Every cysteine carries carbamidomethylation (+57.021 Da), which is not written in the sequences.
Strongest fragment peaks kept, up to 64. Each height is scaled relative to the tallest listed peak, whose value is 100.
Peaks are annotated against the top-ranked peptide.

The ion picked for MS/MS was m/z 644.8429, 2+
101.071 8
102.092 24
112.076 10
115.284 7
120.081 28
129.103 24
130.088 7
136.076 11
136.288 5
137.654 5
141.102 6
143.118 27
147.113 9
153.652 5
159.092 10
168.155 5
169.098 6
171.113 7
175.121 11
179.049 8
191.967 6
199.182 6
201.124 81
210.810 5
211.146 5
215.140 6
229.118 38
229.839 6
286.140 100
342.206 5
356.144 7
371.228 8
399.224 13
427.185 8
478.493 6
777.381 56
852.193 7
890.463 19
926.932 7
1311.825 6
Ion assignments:
ion	m/z
y_1	147.113
y_7	777.381
y_8	890.463
b_2	229.118
b_3	286.140
b_4	399.224
y_1-H2O	129.103
y_1-NH3	130.088
a_2	201.124
a_4	371.228
int LG-CO	143.118
int LG	171.113
int LP	211.146
int PEE	356.144
int PEEA	427.185
imm. F	120.081
Candidate: DLGILPEEAFGK (confidence 90%)
Monoisotopic mass: 1287.6711 Da | Error: +0.1 ppm | Matched intensity: 71% | Bonds covered: 5 of 11 | Source protein: Structural maintenance of chromosomes protein (SMACR_01999, A0A8S8ZS30) | Organism: Sordaria macrospora | Observed mass: 1287.671 Da

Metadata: Taxon: Sordaria macrospora. Experimental condition: material: mycelium, biotin affinity-enriched proteins; medium: Biomalt maize medium. The digestion used trypsin. Data were collected on Q Exactive HF. Fragment peaks have been charge-reduced to 1+ wherever their charge could be determined.